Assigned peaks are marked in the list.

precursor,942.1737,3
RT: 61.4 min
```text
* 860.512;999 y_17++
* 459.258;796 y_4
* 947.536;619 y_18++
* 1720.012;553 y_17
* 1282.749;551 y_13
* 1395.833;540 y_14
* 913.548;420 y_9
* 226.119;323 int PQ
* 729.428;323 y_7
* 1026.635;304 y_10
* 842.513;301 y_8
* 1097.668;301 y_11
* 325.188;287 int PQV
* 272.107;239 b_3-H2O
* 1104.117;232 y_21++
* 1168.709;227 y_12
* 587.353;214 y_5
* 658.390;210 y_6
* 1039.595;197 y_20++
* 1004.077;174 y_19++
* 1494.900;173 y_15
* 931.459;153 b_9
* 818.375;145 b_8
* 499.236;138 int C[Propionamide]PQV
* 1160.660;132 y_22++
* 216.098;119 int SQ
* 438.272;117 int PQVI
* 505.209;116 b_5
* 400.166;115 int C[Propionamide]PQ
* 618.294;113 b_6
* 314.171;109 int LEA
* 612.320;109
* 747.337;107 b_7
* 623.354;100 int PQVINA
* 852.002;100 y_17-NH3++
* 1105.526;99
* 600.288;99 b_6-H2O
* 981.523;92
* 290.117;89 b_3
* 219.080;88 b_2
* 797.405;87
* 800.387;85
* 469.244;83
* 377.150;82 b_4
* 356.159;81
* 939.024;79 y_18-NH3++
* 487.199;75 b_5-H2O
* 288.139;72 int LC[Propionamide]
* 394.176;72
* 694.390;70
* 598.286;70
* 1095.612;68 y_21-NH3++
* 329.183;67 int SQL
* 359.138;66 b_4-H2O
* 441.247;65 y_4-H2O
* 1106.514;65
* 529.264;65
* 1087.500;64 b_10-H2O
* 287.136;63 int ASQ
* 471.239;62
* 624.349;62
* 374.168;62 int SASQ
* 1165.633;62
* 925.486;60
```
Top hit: MSASQLEALC[Propionamide]PQVINAALALAAKPQSK (prob. 0.90)
Calculated monoisotopic mass: 2823.4987 Da | Error: +0.2 ppm | Backbone bonds with an ion: 21 of 26 | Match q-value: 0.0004 | Source protein: Catenin alpha-1 (CTNNA1, P35221) | Protein positions: 452-478 | Residues whose order the peaks leave open: M1-S2, P11-Q12, P24-K27

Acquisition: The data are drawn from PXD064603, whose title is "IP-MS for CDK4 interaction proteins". The origin of the sample is Homo sapiens. Sample conditions: strain: HEK-293T; material: cells; genotype: Flag empty vector; treatment: anti-Flag immunoprecipitation; time: 48 h after transfection; extract: Flag M2-agarose pull-down, SDS-PAGE. Peptides were produced with trypsin as the protease. Instrument used: Orbitrap Fusion Lumos. Fragmentation used: HCD.